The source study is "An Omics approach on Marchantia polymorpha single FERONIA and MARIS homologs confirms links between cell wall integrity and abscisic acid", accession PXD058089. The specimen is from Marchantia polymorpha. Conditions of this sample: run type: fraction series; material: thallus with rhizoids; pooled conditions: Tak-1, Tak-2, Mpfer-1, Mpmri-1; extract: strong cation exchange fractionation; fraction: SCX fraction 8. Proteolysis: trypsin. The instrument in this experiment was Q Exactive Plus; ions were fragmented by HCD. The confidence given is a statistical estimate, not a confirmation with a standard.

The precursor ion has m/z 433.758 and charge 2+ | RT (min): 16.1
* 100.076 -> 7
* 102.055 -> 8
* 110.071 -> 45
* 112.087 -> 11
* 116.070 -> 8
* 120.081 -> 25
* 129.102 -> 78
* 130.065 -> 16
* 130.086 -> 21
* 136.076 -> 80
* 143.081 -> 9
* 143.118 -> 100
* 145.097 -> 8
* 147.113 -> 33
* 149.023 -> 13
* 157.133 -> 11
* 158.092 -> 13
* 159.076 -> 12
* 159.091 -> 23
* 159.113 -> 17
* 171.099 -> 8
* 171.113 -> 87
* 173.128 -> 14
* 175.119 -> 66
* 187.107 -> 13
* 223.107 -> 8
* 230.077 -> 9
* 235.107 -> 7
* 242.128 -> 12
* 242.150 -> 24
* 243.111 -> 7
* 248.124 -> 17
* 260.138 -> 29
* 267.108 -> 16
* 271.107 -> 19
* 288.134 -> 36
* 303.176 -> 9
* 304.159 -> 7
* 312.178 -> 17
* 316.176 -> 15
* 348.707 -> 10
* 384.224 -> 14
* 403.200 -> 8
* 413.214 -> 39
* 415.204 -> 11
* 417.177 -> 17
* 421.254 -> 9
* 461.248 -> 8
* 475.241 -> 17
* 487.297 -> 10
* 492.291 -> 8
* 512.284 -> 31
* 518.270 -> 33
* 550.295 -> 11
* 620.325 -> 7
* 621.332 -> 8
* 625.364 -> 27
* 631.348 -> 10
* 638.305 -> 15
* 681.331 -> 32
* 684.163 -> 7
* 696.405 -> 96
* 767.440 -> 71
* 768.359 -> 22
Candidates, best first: {"VAALVHEK": "secure, 99%"}
Mods: none
Theoretical neutral mass: 865.5022 Da
Explained intensity: 49%
Bonds covered: 6 of 7
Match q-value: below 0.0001
Measured neutral mass: 865.501 Da
Order taken from the database: H6-E7
Peaks accounted for:
m/z 102.06: imm E
m/z 110.07: imm H
m/z 129.10: y1-H2O+
m/z 130.09: y1-NH3+
m/z 143.08: int AA
m/z 143.12: a2+
m/z 147.11: y1+
m/z 171.11: b2+
m/z 242.15: b3+
m/z 267.11: int HE
m/z 348.71: y6++
m/z 384.22: y7++
m/z 413.21: y3+
m/z 421.25: int ALVH
m/z 512.28: y4+
m/z 625.36: y5+
m/z 696.41: y6+
m/z 767.44: y7+
Further peaks fit a co-eluting peptide: VSYGGTGAR (2+, m/z 434.22): y1+ 175.12, b2+ 187.11, y3+ 303.18, y5+ 461.25, y6+ 518.27, y7+ 681.33, y8+ 768.36